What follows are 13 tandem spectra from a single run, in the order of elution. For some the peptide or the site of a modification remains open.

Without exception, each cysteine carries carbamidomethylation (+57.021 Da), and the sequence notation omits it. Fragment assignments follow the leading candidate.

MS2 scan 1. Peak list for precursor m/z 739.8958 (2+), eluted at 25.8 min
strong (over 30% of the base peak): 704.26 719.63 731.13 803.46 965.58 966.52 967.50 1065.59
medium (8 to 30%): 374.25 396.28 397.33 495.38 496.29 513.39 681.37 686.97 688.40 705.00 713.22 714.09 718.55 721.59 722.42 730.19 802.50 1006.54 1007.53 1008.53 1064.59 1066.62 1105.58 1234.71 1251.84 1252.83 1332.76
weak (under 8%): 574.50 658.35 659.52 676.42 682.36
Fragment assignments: -
Match: no confident match

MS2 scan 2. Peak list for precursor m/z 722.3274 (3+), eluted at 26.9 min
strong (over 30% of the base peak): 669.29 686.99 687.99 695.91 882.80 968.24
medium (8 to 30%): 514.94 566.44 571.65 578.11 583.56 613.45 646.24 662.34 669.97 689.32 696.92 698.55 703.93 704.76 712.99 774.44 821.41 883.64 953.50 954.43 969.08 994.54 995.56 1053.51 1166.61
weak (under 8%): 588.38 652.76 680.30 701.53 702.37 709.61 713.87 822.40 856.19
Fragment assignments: -
Match: not identified

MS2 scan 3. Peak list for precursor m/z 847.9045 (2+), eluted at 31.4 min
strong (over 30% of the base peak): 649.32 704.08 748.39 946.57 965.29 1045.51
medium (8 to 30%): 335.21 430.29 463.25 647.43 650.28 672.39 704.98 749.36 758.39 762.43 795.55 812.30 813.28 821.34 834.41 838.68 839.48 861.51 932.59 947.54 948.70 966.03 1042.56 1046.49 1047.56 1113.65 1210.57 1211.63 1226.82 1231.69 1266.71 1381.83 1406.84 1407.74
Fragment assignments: -
Match: no confident match

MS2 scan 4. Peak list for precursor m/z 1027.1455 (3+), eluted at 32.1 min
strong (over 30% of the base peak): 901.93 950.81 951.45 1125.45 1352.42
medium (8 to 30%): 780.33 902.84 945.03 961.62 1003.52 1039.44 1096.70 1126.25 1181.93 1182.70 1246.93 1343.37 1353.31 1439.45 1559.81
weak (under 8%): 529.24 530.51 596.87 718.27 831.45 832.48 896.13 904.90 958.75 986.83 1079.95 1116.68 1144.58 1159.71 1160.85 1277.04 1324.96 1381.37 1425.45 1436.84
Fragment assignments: -
Match: unassigned

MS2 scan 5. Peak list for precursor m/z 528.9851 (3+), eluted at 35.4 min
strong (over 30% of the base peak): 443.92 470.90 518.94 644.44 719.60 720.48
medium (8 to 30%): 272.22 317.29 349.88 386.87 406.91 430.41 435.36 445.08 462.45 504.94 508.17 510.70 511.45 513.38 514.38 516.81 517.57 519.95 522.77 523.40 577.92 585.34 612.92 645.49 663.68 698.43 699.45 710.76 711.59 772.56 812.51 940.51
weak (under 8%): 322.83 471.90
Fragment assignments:
y3 317.29
y4 430.41
y6 644.44
y6 2+ 322.83
y7 772.56
y7 2+ 386.87
y8 2+ 443.92
b5 585.34
b6 698.43
b6 2+ 349.88
b7 812.51
b7 2+ 406.91
b8 940.51
b8 2+ 470.90
b10 2+ 577.92
b13 2+ 719.60
y5-H2O 513.38
precursor-H2O 3+ 522.77
y6 isotope 645.49
b6 isotope 699.45
Match: KLDDILNQITLGIK with an M+1 precursor - 90%
Calculated mass: 1582.9294 Da | Bond coverage: 7 of 13

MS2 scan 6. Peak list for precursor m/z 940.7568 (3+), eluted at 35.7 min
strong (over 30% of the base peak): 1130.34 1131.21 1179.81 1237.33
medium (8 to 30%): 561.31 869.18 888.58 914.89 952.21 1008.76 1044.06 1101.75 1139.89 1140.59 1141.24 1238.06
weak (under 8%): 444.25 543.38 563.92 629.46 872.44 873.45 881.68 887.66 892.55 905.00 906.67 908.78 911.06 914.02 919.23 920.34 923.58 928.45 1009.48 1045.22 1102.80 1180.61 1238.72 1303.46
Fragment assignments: -
Match: no peptide assigned

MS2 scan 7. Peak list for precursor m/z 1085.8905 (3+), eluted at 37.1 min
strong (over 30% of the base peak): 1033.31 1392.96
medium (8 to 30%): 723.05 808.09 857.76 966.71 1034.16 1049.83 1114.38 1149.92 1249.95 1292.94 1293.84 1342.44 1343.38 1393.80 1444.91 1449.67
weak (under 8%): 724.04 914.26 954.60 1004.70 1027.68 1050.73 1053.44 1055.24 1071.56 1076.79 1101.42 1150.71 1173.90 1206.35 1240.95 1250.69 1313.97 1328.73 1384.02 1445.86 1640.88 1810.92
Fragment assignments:
y12 1444.91
y12 2+ 723.05
y22 2+ 1249.95
y25 2+ 1392.96
y26 2+ 1449.67
y26 3+ 966.71
b21 2+ 1076.79
y14-NH3 1640.88
y20 2+ or b22 2+ 1149.92
y12 isotope 1445.86
Match: GSLTIEGVLSMLAPQTNVVQIM[+15.9949]INHMSAER - 35%; or GSLTIEGVLSMLAPQTNVVQIMINHM[+15.9949]SAER - 20%
The doubt is over which residue is modified.

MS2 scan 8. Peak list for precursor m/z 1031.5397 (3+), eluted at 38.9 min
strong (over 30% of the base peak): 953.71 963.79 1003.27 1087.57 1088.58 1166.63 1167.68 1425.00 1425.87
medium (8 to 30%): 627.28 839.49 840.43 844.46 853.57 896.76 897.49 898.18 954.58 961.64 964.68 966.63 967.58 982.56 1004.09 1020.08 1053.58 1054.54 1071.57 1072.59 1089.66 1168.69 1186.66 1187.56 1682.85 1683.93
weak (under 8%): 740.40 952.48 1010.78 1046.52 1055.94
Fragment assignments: -
Match: unassigned

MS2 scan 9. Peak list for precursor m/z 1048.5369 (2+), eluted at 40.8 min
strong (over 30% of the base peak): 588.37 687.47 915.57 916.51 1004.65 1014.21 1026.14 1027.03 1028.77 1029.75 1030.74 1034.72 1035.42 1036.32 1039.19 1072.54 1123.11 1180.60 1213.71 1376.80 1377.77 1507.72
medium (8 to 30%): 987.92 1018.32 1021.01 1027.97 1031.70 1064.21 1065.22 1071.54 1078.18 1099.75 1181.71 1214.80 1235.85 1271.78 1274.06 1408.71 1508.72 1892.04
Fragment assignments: -
Match: unidentified

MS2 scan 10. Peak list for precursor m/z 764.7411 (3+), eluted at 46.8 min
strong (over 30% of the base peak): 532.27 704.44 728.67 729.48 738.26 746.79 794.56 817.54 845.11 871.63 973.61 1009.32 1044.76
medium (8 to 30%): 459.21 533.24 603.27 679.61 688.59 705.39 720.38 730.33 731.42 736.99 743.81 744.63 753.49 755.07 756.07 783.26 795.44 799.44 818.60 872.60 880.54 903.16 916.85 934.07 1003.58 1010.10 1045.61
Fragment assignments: -
Match: unknown

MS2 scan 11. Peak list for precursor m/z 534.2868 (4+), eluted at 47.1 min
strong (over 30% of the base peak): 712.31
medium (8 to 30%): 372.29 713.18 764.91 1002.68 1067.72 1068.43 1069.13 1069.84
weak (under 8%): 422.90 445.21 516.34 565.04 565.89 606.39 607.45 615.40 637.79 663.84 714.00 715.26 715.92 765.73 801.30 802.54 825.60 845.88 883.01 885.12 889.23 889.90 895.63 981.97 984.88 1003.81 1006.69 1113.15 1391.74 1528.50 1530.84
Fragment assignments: -
Match: no confident match

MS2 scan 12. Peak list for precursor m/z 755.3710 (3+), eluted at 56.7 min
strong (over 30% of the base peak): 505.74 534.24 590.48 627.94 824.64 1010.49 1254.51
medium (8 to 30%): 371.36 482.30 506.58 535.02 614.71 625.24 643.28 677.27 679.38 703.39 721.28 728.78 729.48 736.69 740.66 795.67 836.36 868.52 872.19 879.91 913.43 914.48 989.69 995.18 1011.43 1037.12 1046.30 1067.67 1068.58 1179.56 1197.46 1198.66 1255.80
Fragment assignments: -
Match: no reliable match

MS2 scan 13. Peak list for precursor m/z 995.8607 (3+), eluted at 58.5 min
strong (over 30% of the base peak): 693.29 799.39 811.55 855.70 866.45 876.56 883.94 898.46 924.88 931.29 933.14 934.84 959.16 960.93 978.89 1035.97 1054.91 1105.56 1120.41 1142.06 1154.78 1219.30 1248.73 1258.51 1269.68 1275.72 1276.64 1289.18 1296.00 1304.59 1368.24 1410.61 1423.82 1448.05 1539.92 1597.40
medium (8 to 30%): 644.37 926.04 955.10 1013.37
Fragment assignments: -
Match: no reliable match

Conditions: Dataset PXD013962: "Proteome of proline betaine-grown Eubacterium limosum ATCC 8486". In terms of species, the sample is from Eubacterium limosum. Anaerobic cultures harvested at OD600 0.45; cryogrinding, RIPA and urea/thiourea lysis, TCA precipitation, trypsin digestion; 2D LC (high-pH C18, 8 fractions, then low-pH C18) on Orbitrap Fusion with CID/ETD ion-trap MS2. Conditions of this sample: strain: ATCC 8486; material: cells; medium: defined medium with 50 mM proline betaine; treatment: growth substrate proline betaine. Protease: trypsin. The instrument in this experiment was Orbitrap Fusion. The fragment scans are low resolution (about ±0.5 m/z).